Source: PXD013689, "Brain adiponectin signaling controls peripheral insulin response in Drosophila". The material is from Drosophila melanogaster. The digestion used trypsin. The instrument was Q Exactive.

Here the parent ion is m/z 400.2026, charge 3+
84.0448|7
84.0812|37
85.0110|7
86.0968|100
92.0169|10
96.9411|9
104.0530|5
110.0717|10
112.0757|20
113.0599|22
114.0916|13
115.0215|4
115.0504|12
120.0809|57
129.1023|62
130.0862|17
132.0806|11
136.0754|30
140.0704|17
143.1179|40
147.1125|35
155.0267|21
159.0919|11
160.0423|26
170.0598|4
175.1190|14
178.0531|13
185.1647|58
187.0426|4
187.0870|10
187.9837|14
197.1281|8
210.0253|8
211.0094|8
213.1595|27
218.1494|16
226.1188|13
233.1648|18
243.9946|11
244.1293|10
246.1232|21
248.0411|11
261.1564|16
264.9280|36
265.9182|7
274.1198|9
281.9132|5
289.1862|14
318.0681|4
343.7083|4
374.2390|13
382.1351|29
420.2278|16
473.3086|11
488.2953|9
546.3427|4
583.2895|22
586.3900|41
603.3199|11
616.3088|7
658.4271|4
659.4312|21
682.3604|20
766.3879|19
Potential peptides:
- SWDKVYMAAK - near certain
Modified residues: none | Chemical formula: C55H83N13O15S | Error: +0.6 ppm | Explained intensity: 27% | Backbone bonds with an ion: 7 of 9 | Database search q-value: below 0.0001 | Neutral mass: 1197.586 Da | Residues the ladder does not order: S1-W2, D3-K4
Fragment assignments:
  84.0812 immonium K-NH3
  104.0530 immonium M
  129.1023 y1-H2O
  130.0862 y1-NH3
  136.0754 immonium Y
  147.1125 y1
  159.0919 immonium W
  218.1494 y2
  246.1232 a2
  274.1198 b2
  289.1862 y3
  420.2278 y4
  583.2895 y5
  616.3088 b5
  682.3604 y6